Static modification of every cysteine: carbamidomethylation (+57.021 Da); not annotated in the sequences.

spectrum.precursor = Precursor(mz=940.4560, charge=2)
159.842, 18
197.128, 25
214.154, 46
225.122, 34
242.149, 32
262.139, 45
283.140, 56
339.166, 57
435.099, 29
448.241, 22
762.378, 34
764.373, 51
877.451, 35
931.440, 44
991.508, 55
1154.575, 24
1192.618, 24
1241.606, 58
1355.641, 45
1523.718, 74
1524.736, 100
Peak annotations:
262.139 → y2 +DK
448.241 → y4 +SV
764.373 → y7 +SQT
877.451 → y8 +L
991.508 → y9 +N
1154.575 → y10 +Y
1241.606 → y11 +S
1355.641 → y12 +N
1523.718 → y14 +PA
762.378 → y14²⁺
242.149 → b2 +QL
225.122 → b2-NH3
339.166 → b3-H2O
214.154 → a2
931.440 → precursor-H2O²⁺
283.140 → int PAN
Top hit: QLDPANSYNLSQTSVDK (confidence 0.99)
Modified residues: none
Chemical formula: C79H126N22O31
Calculated monoisotopic mass: 1878.8959 Da
Precursor mass error: +0.8 ppm
Intensity explained: 78%
Cleavages seen: 10 of 16
Neutral mass: 1878.897 Da
Order not shown by the fragments: Q1-L2, P4-A5, S11-T13, S14-V15, D16-K17

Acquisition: The material is from Flavobacterium johnsoniae. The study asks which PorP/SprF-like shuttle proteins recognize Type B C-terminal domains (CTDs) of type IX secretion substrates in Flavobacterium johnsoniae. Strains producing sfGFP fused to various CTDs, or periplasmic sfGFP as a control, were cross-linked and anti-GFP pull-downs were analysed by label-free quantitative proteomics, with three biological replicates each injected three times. Recorded for this sample: strain: CJ1827 (streptomycin-resistant derivative of ATCC 17061); material: cell lysate; medium: Casitone Yeast Extract (CYE); extract: anti-GFP co-immunoprecipitation after DSSO cross-linking. Proteins were cut into peptides with trypsin. Instrument = Q Exactive Plus. Charge deconvolution was applied to those fragments whose charge was readable.